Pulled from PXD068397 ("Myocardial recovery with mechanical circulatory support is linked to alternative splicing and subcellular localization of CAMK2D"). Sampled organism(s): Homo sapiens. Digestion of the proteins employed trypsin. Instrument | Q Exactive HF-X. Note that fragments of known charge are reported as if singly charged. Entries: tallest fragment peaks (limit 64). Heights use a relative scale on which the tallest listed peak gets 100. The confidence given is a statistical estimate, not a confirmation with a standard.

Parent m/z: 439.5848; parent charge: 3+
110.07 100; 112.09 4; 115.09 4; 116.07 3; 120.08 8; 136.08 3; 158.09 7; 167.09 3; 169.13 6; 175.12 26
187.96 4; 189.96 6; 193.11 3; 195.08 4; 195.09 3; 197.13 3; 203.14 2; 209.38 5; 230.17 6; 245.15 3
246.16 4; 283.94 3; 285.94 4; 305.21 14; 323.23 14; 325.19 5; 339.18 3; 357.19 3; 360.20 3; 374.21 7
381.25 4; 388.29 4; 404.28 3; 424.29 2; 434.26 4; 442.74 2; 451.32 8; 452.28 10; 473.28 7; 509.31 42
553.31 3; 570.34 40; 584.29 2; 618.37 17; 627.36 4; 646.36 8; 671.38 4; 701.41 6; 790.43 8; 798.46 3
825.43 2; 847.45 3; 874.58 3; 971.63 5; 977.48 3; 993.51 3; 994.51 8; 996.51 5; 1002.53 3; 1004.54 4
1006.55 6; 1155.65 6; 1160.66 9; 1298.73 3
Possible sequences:
1. [+304.2071]-FGHTPVQAR: 0.99
Calculated monoisotopic mass: 1315.7322 Da; Precursor mass error: +0.3 ppm; Intensity explained: 67%; Bonds covered: 8 of 8; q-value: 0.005; Protein match: Pantetheine hydrolase VNN2 (VNN2, O95498); Protein's organism: Homo sapiens
Identified fragments: 110.07 -> Imm-H, 112.09 -> Imm-R-17, 120.08 -> Imm-F, 158.09 -> y1-17, 167.09 -> int. GH-28, 169.13 -> int. PV-28, 175.12 -> y1, 195.09 -> int. GH, 197.13 -> int. PV, 246.16 -> y2, 305.21 -> intact tag, 325.19 -> int. PVQ, 357.19 -> y3-17, 374.21 -> y3, 424.29 -> a1, 452.28 -> b1, 473.28 -> y4, 509.31 -> b2, 553.31 -> y5-17, 570.34 -> y5, 618.37 -> a3, 646.36 -> b3, 671.38 -> y6, 790.43 -> y7-18, 847.45 -> y8-18